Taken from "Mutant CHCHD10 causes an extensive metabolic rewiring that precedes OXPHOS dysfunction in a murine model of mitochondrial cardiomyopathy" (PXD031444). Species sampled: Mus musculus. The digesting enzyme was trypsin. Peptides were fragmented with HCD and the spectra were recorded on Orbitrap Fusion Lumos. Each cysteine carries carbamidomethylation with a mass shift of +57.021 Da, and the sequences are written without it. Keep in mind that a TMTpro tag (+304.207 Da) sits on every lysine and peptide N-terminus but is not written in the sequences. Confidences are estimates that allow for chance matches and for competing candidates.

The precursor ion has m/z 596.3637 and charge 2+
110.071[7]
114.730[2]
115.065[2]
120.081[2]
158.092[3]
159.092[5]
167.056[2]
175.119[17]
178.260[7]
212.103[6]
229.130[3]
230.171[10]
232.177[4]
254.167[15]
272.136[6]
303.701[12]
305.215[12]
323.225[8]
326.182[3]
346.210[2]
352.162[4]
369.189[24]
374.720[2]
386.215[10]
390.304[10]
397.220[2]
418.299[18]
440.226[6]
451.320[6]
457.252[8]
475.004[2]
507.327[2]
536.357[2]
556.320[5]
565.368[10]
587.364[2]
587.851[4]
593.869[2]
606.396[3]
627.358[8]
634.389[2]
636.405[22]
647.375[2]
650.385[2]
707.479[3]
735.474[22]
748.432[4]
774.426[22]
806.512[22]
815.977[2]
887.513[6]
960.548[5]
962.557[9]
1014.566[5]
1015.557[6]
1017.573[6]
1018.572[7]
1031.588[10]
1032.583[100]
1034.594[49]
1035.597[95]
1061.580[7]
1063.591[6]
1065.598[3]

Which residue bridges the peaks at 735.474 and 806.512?
Gap of 71.038 observed, consistent with residue mass 71.037 for alanine (A).

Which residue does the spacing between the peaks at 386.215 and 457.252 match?
A gap of 71.037 fits alanine (A), residue mass 71.037.

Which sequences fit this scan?
1) LFAVAPNR (99%)

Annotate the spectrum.
175.119: y1 +R | 386.215: y3 +PN | 457.252: y4 +A | 229.130: y4^2+ | 556.320: y5 +V | 627.358: y6 +A | 774.426: y7 +F | 418.299: b1 +L | 565.368: b2 +F | 636.405: b3 +A | 735.474: b4 +V | 806.512: b5 +A | 158.092: y1-17 | 272.136: y2-17 | 369.189: y3-17 | 440.226: y4-17 | 390.304: a1 | 707.479: a4 | 587.851: precursor-17^2+ | 120.081: imm(F) | 305.215: cleaved tag